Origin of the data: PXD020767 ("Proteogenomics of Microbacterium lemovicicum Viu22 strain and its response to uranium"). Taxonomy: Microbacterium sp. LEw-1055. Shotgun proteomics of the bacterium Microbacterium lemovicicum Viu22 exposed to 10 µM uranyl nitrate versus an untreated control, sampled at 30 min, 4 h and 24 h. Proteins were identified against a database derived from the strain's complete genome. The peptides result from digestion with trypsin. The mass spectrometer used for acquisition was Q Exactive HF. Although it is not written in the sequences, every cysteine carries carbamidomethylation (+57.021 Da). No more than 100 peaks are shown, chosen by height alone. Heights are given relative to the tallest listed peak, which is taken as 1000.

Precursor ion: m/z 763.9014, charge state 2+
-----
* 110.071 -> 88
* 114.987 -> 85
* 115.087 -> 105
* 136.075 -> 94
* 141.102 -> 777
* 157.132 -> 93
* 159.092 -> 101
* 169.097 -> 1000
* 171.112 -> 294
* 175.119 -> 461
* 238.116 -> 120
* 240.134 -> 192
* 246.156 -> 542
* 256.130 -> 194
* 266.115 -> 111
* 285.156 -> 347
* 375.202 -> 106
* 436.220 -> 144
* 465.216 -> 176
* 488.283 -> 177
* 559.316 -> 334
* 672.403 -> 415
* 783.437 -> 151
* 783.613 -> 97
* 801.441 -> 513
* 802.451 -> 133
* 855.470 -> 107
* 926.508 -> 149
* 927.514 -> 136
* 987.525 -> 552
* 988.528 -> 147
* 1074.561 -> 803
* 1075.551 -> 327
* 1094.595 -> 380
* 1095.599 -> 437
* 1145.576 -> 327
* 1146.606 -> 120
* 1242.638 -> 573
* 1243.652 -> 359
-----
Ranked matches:
* IGNPASWELALEAR, very high, 99%
PTMs: none; Molecular formula: C68H107N19O21; Backbone bonds with an ion: 12 of 13; Order not fixed by the main ion series: I1-G2
Peak identities: 169.097 is int. PA; 1074.561 is y9; 141.102 is int. PA-CO; 1242.638 is y11; 987.525 is y8; 246.156 is y2; 801.441 is y7; 175.119 is y1; 672.403 is y6; 1243.652 is y11 isotope; 285.156 is b3; 559.316 is y5; 1145.576 is y10; 171.112 is b2; 256.130 is int. PAS; 488.283 is y4; 783.437 is y7-H2O; 988.528 is y8 isotope; 436.220 is b5-NH3; 802.451 is y7 isotope; 238.116 is int. PAS-H2O; 375.202 is y3; 159.092 is imm. W